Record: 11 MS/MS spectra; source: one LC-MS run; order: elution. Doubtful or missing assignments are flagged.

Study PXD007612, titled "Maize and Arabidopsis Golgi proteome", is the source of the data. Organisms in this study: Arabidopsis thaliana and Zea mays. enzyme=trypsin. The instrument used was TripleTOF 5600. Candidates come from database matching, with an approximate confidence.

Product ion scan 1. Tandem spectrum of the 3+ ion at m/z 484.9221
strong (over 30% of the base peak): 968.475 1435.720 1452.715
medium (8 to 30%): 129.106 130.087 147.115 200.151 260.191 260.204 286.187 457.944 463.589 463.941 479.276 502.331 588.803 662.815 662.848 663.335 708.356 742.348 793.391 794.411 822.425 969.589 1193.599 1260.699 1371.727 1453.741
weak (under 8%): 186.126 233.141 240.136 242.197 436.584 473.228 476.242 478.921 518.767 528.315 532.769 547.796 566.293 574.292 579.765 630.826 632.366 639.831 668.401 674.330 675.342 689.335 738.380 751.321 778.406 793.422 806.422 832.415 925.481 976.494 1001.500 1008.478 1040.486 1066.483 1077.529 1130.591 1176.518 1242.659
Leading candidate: KGKVDM(+15.99)M(+15.99)ELELK
Probability: 98%
Precursor mass error: +5.6 ppm; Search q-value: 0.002
Interpreted peaks:
129.106: y1-18
130.087: y1-17
147.115: y1
186.126: b2
260.191: y2
463.589: p-64(3+)
478.921: p-18(3+)
502.331: y4
528.315: b5
532.769: b9(2+)
630.826: y11-64(2+)
662.815: y11(2+)
675.342: b6
778.406: y6
822.425: b7
925.481: y7
1040.486: y8
1176.518: b10-17
1193.599: b10
1242.659: b11-64

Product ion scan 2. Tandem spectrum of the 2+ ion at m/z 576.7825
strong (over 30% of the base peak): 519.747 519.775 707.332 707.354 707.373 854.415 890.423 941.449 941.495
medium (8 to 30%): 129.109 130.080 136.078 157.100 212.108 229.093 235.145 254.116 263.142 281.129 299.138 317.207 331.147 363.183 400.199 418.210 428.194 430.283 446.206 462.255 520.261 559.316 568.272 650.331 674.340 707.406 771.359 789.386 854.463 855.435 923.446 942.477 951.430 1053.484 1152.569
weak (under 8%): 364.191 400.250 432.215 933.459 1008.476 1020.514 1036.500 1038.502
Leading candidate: GGPSFGSTVSEK
Probability: 95%
Precursor mass error: +4.0 ppm; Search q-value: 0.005
Interpreted peaks:
212.108: b3
281.129: b4-18
299.138: b4
363.183: y3
364.191: y3 iso1
418.210: a5
428.194: b5-18
446.206: b5
462.255: y4
519.747: y10(2+)
568.272: p-17(2+)
650.331: y6
707.354: y7
854.415: y8
923.446: y9-18
941.449: y9
1020.514: y10-18
1038.502: y10
Probably co-isolated: VYTDDEIAAR/2 at m/z 576.78, with y5 559.316, y6 674.340, y8 890.423, y9 1053.484

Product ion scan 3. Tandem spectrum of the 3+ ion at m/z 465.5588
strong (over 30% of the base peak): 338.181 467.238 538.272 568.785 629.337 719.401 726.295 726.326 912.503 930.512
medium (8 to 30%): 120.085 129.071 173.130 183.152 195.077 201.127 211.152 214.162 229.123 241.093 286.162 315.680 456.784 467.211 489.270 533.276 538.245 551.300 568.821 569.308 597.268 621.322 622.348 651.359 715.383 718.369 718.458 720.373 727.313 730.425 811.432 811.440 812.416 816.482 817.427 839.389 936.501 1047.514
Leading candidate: none found

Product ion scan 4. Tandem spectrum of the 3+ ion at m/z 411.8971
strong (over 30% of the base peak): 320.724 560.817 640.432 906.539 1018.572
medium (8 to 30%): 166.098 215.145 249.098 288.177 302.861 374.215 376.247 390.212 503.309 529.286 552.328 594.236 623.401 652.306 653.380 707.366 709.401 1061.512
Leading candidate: (+42.01)-ADVHEPLVRR
Probability: 90%
Precursor mass error: +5.6 ppm; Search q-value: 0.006
Interpreted peaks:
320.724: y5(2+)
374.215: y9(3+)
376.247: y6-18(2+)
503.309: y8(2+)
560.817: y9(2+)
623.401: y5-17
640.432: y5
906.539: y7

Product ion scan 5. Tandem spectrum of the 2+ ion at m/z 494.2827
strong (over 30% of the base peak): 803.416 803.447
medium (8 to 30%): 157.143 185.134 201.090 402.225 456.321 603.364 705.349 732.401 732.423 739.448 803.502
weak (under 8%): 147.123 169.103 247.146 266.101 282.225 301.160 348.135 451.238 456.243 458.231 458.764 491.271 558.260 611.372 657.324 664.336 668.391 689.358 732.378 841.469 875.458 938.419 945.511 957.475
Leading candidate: ALAEM(+15.99)PLVK
Probability: 95%
Precursor mass error: +3.8 ppm; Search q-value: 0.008
Interpreted peaks:
185.134: b2
201.090: AE internal
402.225: y7(2+)
456.321: y4
458.764: y8(2+)
603.364: y5
732.401: y6
739.448: y7-64
803.447: y7
841.469: b8

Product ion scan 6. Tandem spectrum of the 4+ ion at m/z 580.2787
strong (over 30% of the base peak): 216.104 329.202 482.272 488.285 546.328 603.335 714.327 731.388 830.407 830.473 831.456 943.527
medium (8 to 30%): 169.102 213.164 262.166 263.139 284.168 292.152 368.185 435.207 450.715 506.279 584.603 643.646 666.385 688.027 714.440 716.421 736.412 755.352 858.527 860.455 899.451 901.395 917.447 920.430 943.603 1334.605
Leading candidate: unknown

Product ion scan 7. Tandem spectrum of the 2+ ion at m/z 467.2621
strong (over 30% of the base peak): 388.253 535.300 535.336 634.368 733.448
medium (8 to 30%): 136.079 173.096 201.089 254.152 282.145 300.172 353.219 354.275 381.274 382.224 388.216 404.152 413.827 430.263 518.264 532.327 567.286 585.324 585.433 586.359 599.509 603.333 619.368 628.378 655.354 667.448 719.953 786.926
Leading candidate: EAVVFGGVR
Probability: 90%
Precursor mass error: +1.8 ppm; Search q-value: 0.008
Interpreted peaks:
173.096: a2
201.089: b2
282.145: b3-18
388.216: y4
518.264: y5-17
535.300: y5
585.324: b6-18
603.333: b6
634.368: y6
733.448: y7

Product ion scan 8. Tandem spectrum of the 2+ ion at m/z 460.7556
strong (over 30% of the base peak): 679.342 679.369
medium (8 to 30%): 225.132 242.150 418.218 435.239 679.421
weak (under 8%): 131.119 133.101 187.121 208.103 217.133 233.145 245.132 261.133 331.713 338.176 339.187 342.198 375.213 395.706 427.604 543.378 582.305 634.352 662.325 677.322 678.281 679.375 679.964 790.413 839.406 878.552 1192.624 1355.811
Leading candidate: IQPFPYR
Probability: 90%
Precursor mass error: +5.5 ppm; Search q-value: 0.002
Interpreted peaks:
217.133: PF-28 internal
225.132: b2-17
242.150: b2
245.132: PF internal
338.176: y2
395.706: y6-17(2+)
418.218: y3-17
435.239: y3
582.305: y4
662.325: y5-17
679.369: y5
790.413: y6-17

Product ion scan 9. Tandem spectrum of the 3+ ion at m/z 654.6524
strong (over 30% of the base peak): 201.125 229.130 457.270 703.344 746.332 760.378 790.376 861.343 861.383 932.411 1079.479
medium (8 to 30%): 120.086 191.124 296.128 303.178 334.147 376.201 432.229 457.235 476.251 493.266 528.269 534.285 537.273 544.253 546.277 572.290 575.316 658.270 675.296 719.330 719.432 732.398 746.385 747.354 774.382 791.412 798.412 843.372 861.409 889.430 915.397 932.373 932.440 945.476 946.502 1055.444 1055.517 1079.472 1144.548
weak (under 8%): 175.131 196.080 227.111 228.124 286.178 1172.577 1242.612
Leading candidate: FRGDVQGPESVAFDPQGR
Probability: 90%
Precursor mass error: -1.9 ppm; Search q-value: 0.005
Interpreted peaks:
229.130: y4(2+)
457.235: y4
528.269: b10-18(2+)
537.273: b10(2+)
544.253: y10-18(2+)
572.290: y5
575.316: b5
703.344: b6
719.330: y6
760.378: b7
790.376: y7
889.430: y8
1055.517: b10-18
1172.577: b11
1242.612: y12-17

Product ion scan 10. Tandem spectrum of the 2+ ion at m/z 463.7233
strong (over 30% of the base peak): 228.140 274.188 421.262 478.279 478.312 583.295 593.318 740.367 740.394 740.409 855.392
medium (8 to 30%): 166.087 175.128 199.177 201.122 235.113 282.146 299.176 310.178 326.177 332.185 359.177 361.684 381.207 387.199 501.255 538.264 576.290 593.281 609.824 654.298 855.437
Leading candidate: ADFDGFVR
Probability: 98%
Precursor mass error: +2.9 ppm; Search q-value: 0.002
Interpreted peaks:
274.188: y2
361.684: y6-18(2+)
421.262: y3
478.279: y4
576.290: y5-17
593.318: y5
740.367: y6
855.392: y7

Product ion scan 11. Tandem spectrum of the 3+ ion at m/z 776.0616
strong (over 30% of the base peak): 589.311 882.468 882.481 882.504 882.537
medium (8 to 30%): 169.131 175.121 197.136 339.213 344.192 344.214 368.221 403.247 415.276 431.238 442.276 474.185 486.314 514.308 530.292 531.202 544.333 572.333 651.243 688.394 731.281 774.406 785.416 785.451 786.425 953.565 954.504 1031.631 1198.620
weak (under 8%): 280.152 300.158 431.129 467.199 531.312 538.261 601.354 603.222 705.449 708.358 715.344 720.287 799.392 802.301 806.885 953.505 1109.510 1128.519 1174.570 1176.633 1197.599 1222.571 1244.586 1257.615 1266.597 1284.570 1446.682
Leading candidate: LSPVFVAGPNM(+15.99)DEAPPVWIDR
Probability: 95%
Precursor mass error: +7.1 ppm; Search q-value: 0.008
Interpreted peaks:
175.121: y1
403.247: y3
544.333: b5
589.311: y4
688.394: y5
785.416: y6
806.885: y14(2+)
882.481: y7
953.505: y8
1197.599: y10
1198.620: y10 iso1
1244.586: b12